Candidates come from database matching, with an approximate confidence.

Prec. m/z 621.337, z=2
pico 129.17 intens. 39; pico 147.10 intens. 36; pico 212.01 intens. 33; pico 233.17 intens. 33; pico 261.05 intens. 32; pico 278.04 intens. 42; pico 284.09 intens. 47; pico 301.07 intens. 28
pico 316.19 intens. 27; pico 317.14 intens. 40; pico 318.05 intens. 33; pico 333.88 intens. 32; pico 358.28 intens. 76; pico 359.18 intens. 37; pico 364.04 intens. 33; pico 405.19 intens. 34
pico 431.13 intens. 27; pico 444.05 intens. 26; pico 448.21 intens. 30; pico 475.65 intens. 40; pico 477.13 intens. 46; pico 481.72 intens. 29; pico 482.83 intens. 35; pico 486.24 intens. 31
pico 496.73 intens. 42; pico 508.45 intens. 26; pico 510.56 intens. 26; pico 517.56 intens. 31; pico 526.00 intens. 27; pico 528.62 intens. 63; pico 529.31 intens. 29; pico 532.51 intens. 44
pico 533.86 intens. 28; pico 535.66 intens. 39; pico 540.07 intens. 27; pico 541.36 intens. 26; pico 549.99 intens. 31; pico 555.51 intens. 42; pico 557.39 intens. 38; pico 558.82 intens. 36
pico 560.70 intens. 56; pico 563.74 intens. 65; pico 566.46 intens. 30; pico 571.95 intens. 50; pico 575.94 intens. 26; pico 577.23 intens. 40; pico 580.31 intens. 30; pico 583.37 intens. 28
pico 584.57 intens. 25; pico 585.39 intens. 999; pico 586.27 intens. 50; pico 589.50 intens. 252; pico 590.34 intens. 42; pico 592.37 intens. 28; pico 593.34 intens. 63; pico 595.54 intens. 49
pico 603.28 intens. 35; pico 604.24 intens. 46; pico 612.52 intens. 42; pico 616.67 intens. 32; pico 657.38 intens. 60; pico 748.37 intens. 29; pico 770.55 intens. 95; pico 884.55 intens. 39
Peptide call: GPGM[Oxidation]ILKGNPNK
Estimated confidence: near certain, 99%
Modifications: oxidation on M4; Calculated monoisotopic mass: 1240.6598 Da; Backbone bonds with an ion: 5 of 11; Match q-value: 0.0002; Protein match: Transcription activator effector binding (Ccel_3263, B8I0Z6); Taxon: Ruminiclostridium cellulolyticum; Measured neutral mass: 1240.659 Da
Annotated peaks:
m/z 585.39: b6
m/z 770.55: y7
m/z 358.28: y3
m/z 657.38: y6
m/z 586.27: b6 isotope
m/z 884.55: b9
m/z 129.17: y1-H2O
m/z 557.39: a6
m/z 147.10: y1
m/z 529.31: y5

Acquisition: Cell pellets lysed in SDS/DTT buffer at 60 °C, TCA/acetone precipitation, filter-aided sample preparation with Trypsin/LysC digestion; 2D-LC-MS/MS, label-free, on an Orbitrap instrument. Digest: trypsin. Fragmentation by HCD; spectra measured on LTQ Orbitrap Elite. Low-resolution MS/MS; allow 0.5 m/z on fragment masses.